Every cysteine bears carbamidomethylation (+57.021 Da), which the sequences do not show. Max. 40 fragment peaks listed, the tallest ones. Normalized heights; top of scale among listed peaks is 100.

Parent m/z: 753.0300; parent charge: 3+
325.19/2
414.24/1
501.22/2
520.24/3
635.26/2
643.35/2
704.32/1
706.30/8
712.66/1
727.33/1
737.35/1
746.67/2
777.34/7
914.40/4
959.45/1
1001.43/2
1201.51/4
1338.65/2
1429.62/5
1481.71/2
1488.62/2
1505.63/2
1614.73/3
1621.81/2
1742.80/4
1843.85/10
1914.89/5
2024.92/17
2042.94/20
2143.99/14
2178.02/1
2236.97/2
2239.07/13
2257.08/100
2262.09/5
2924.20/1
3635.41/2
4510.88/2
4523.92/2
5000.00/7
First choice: LQQTTQKLDEASHAADESER
Conf.: 90%
Monoisotopic mass: 2256.0618 Da
Intensity explained: 56%
Cleavages seen: 9 of 19
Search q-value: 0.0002
Order taken from the database: Q2-K7, L8-D9, E10-A11, E17-R20
Annotation:
2257.08  precursor
2143.99  y19
706.30  y6
777.34  y7
1429.62  y13
1201.51  y11
914.40  y8
520.24  y4
635.26  y5
1001.43  y9
501.22  y9²⁺

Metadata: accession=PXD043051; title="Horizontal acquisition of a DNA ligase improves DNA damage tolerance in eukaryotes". organism=Adineta vaga. The sample: material: whole animal soluble protein extract. The digesting enzyme was trypsin. The mass spectrometer used for acquisition was timsTOF Pro.